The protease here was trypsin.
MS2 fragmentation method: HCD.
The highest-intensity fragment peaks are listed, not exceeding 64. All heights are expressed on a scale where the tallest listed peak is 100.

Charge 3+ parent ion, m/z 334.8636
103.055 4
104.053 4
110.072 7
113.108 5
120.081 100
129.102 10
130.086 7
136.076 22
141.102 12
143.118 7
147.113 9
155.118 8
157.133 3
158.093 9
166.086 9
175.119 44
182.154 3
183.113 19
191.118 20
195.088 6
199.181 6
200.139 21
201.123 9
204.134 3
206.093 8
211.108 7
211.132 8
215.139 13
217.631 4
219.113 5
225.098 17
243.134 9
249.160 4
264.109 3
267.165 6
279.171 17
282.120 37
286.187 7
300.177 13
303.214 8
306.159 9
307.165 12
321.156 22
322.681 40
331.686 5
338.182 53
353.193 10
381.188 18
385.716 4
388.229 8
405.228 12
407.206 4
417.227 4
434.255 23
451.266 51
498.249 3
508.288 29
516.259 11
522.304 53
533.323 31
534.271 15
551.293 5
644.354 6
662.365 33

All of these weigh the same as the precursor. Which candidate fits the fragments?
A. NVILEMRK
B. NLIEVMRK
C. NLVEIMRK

Choose B, NLIEVMRK.

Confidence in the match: very strong
Annotation: y1 at 147.11, y2 at 303.21, y3 at 434.26, y3^2 at 217.63, y4 at 533.32, y4^2 at 267.17, y5 at 662.37, y5^2 at 331.69, y6^2 at 388.23, y1-H2O at 129.10, y1-NH3 at 130.09, y2-NH3 at 286.19, y3-NH3 at 417.23, y5-H2O at 644.35, y5-H2O^2 at 322.68, b2-NH3 at 211.11, a2 at 200.14, internal EVMR at 516.26, imm M at 104.05